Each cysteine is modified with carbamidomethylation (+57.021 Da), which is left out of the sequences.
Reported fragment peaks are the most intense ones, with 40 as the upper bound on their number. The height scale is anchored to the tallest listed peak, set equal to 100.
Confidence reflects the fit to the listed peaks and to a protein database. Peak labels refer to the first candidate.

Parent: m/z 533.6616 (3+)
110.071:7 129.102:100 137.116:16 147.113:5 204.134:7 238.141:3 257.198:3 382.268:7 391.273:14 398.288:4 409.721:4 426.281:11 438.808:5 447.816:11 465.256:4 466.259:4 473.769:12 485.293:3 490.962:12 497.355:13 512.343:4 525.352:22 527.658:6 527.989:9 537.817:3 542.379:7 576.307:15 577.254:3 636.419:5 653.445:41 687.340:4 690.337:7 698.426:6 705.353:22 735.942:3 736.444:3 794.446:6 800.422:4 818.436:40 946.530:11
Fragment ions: {"y1 +K": 147.113, "y2 +G": 204.134, "y5 +TRD": 576.307, "y6 +E": 705.353, "y7 +I": 818.436, "y7^2": 409.721, "y8 +K": 946.530, "y8^2": 473.769, "y9^2 +K": 537.817, "b4": 426.281, "b5 +V": 525.352, "b6 +K": 653.445, "b7^2 +K": 391.273, "b8^2 +I": 447.816, "b12^2": 698.426, "y1-H2O": 129.102, "y6-H2O": 687.340, "y7-H2O": 800.422, "y8-NH3^2": 465.256, "b6-NH3": 636.419, "b7-H2O^2": 382.268, "b8-H2O^2": 438.808, "a4": 398.288, "a5": 497.355, "p-H2O^3": 527.658, "p-NH3^3": 527.989, "int. KK": 257.198}
Top hit: RAVVVKKIETRDGK
Confidence: almost certain
Modified residues: none
Molecular formula: C69H127N23O20
Stretches of unproven order: R1-V4, T10-D12

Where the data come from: organism=Homo sapiens. Sample details: strain: MCF-7; material: cell lysate; method: SILAC, Q Exactive; silac pair: MCF-7 vs MCF-7 control. Dissociation method: HCD.